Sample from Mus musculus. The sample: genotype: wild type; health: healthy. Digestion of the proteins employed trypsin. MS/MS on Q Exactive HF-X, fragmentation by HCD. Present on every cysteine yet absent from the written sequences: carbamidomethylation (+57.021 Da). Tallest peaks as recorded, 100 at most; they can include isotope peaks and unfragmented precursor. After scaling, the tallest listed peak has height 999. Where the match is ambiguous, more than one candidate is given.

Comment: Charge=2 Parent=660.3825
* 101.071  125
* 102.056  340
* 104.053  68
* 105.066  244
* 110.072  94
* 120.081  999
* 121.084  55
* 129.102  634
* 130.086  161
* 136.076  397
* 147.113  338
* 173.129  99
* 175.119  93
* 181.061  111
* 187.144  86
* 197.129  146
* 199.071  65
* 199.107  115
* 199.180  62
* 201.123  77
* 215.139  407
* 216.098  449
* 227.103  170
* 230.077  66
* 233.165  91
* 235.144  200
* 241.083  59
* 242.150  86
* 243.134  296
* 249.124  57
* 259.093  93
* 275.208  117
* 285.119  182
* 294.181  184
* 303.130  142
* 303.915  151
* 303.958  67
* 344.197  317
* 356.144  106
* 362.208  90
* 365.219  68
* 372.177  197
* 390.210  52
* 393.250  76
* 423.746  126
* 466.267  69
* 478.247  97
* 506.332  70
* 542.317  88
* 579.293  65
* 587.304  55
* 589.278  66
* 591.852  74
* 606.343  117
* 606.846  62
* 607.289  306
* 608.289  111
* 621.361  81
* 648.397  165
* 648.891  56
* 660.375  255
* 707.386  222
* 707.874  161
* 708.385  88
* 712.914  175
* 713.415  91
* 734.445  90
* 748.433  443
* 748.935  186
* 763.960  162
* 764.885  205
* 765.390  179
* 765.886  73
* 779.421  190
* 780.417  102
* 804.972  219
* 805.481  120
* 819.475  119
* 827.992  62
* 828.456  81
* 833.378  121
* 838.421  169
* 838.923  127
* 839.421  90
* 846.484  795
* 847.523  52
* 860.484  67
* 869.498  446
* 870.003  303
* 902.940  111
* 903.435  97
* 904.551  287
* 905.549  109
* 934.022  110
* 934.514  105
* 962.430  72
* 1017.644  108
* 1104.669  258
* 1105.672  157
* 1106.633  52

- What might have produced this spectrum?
  SQSLGLIDIFVK
Assignment confidence: very high

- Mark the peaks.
  immonium Q at 101.071; immonium F at 120.081; immonium F iso1 at 121.084; y1-H2O at 129.102; y1-NH3 at 130.086; y1 at 147.113; b2-NH3 at 199.071; b2 at 216.098; b3-H2O at 285.119; b3 at 303.130; y3 at 393.250; y4 at 506.332; y5 at 621.361; y6 at 734.445; y7 at 847.523; y8 at 904.551; y8 iso1 at 905.549; y9 at 1017.644; y10 at 1104.669; y10 iso1 at 1105.672